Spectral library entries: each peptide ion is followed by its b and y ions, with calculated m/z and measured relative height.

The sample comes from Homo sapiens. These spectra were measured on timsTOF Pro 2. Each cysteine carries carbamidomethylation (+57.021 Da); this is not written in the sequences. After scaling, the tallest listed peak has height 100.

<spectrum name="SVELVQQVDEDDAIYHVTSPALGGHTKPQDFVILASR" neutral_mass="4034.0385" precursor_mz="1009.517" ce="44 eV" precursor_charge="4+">
<mz_array>528.303 687.891 784.420 883.488 1127.558 1145.631 1428.649</mz_array>
<intensity_array>98.5 26.3 59.9 56.9 100.0 42.3 74.5</intensity_array>
<ann>"b5" "y12 2+" "b7" "b8" "b10" "y10" "b13"</ann>
</spectrum>

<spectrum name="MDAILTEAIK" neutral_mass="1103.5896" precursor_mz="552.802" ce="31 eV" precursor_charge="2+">
<mz_array>247.075 318.112 331.234 431.196 460.277 561.324 674.408 787.492 858.529 973.556</mz_array>
<intensity_array>53.3 74.8 39.3 42.5 65.9 94.4 40.2 36.5 100.0 62.2</intensity_array>
<ann>"b2" "b3" "y3" "b4" "y4" "y5" "y6" "y7" "y8" "y9"</ann>
</spectrum>

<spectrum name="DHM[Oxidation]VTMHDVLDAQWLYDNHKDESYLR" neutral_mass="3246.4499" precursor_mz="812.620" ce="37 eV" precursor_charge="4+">
<mz_array>253.093 434.676 455.735 492.189 541.723 598.265 600.245 655.779 667.341 691.297 720.331 731.285 755.327 782.368 848.366 869.913 910.463 933.942 969.461 983.371 1026.974 1083.516 1133.050 1161.565 1190.564 1195.523 1276.592 1310.550</mz_array>
<intensity_array>53.0 66.8 7.8 51.5 56.0 53.4 78.7 4.8 36.2 48.5 19.8 32.5 50.4 22.0 28.7 53.0 20.2 39.9 23.9 46.3 100.0 67.2 67.9 36.2 63.4 12.3 20.2 14.6</intensity_array>
<ann>"b2" "b7 2+" "y7 2+" "b8 2+" "b9 2+" "b10 2+" "b5" "b11 2+" "y5" "b12 2+" "y11 2+" "b6" "b13 2+" "y6" "b14 2+" "y13 2+" "y7" "y14 2+" "y15 2+" "b8" "y16 2+" "y17 2+" "y18 2+" "y9" "y19 2+" "b10" "y10" "b11"</ann>
</spectrum>

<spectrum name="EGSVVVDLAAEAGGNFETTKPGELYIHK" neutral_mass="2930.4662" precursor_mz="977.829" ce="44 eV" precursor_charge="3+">
<mz_array>274.103 373.172 472.240 478.764 571.309 593.335 673.403 686.336 799.420 859.467 867.446 870.457 895.957 931.476 956.520 995.997 1031.516 1065.521 1067.034 1070.536 1084.615 1123.576 1181.090 1185.663 1230.624 1280.158 1329.692</mz_array>
<intensity_array>55.9 100.0 60.1 65.1 55.5 32.8 39.1 48.3 45.8 37.4 39.9 32.8 34.9 38.6 40.7 21.4 75.2 72.7 60.9 29.0 39.5 33.2 42.4 40.3 38.6 52.1 73.9</intensity_array>
<ann>"b3" "b4" "b5" "y8 2+" "b6" "y10 2+" "y5" "b7" "b8" "y7" "y15 2+" "b9" "y16 2+" "y17 2+" "y8" "y18 2+" "y19 2+" "b22 2+" "y20 2+" "b11" "y9" "y21 2+" "y22 2+" "y10" "y23 2+" "y24 2+" "y25 2+"</ann>
</spectrum>

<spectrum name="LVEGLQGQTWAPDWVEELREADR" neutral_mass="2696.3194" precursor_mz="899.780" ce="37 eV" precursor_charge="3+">
<mz_array>444.730 509.252 640.366 757.865 825.446 936.947 1029.487 1178.569 1243.091</mz_array>
<intensity_array>71.9 100.0 21.5 52.6 39.9 45.6 42.6 31.6 39.0</intensity_array>
<ann>"y7 2+" "y8 2+" "b6" "y12 2+" "b8" "y15 2+" "y17 2+" "y20 2+" "y21 2+"</ann>
</spectrum>